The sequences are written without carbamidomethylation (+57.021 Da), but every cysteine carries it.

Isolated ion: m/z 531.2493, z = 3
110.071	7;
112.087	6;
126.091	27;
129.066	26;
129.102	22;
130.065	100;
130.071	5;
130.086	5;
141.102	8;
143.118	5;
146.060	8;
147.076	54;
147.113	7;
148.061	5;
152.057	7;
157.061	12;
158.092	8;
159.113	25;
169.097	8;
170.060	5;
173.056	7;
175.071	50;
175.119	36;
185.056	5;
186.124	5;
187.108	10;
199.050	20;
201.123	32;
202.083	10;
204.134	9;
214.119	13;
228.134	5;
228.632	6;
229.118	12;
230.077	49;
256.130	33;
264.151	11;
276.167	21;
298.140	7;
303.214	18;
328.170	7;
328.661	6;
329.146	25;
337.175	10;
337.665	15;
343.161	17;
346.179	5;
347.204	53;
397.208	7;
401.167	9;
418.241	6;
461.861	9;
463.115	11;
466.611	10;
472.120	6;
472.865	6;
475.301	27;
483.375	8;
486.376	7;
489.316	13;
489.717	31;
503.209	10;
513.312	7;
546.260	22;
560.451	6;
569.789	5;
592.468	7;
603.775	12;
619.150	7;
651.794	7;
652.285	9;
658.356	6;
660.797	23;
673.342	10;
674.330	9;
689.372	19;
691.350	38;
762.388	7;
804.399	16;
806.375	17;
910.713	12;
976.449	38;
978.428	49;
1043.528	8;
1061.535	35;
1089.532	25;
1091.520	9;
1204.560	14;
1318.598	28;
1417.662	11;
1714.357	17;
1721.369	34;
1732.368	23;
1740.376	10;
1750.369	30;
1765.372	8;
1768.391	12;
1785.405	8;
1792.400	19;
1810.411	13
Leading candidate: SSVNDIGDDWK[+27.9949]ATR - favoured, 65%; or something unlisted - outside chance, 35%
Labelled peaks: 175.119 = y1 | 276.167 = y2 | 347.204 = y3 | 689.372 = y5 | 804.399 = y6 | 976.449 = y8 | 1089.532 = y9 | 1204.560 = y10 | 1318.598 = y11 | 1417.662 = y12 | 175.071 = b2 | 503.209 = b5 | 158.092 = y1-NH3 | 157.061 = b2-H2O | 256.130 = b3-H2O | 147.076 = a2 | 329.146 = int. VND | 343.161 = int. NDI | 401.167 = int. DIGD | 112.087 = imm R-NH3

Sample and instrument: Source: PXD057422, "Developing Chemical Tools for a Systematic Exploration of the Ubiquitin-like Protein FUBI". Sample organism: Homo sapiens. The protease here was trypsin. Acquisition was done on Orbitrap Exploris 480. These are deconvoluted peaks, so an ion of higher charge, the precursor included, can appear at its 1+ m/z.